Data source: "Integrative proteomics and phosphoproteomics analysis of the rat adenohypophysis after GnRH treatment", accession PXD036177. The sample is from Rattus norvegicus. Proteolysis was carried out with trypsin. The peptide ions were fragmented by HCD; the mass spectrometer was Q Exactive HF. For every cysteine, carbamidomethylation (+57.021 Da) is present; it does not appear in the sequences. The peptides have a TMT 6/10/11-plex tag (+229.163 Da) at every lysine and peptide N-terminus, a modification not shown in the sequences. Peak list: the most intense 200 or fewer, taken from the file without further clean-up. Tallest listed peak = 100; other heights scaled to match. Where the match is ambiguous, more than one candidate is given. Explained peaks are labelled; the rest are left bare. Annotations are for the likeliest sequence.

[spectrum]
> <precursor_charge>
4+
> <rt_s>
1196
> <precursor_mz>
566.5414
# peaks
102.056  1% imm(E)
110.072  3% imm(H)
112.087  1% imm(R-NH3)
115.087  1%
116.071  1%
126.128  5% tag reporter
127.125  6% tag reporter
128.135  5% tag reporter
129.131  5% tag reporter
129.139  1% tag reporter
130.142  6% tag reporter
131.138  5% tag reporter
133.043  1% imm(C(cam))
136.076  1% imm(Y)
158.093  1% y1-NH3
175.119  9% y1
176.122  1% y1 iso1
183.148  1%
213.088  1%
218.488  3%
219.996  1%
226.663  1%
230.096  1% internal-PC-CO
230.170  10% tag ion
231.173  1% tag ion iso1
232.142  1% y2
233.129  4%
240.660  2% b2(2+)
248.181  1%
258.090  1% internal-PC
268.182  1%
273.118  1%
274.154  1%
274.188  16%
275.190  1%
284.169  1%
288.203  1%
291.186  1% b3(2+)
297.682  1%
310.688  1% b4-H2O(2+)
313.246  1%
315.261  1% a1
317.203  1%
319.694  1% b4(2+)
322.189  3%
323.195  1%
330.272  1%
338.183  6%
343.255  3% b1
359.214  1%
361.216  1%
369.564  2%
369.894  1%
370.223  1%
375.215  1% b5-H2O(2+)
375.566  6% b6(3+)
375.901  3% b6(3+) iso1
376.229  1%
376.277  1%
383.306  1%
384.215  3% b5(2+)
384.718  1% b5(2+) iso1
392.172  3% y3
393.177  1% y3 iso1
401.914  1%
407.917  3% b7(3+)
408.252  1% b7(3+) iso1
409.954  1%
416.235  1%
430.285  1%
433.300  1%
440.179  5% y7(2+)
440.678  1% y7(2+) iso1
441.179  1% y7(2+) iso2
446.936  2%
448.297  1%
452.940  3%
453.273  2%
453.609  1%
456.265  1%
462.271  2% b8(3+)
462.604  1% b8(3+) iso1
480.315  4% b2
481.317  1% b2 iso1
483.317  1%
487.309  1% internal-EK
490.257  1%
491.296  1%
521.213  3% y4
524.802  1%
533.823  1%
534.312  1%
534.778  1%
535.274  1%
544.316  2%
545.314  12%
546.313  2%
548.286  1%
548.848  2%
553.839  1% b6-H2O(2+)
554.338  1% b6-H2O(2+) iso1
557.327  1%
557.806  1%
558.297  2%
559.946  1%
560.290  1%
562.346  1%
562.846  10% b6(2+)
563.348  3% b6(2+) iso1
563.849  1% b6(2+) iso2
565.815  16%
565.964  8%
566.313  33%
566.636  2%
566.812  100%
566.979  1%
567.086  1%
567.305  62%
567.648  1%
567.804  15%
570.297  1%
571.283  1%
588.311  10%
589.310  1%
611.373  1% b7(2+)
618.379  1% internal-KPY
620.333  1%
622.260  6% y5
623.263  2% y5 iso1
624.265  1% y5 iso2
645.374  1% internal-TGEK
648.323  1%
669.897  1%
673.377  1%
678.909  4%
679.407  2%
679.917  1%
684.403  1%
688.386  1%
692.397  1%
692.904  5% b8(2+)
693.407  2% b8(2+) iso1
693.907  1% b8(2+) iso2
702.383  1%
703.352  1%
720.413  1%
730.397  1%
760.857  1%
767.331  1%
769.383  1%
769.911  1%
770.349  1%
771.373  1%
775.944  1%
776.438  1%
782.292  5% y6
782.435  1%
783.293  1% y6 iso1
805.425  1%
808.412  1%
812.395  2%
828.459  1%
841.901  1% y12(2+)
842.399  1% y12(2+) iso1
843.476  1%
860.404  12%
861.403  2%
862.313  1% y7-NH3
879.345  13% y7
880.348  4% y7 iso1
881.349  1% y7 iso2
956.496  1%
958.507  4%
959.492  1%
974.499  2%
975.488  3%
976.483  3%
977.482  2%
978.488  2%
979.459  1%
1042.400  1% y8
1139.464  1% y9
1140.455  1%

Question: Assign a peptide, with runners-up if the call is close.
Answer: IHTGEKPYPCTECGR
Estimated confidence: confident, 99%

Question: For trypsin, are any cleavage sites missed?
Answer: No site was missed.

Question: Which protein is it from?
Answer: DNA-binding protein REPIN1 (Repin1, Q68H95), residues 281 to 295.

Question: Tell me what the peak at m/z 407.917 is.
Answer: m/z 407.917 is identified as b7(3+), representing the first 7 residues (IHTGEKP), charge 3+.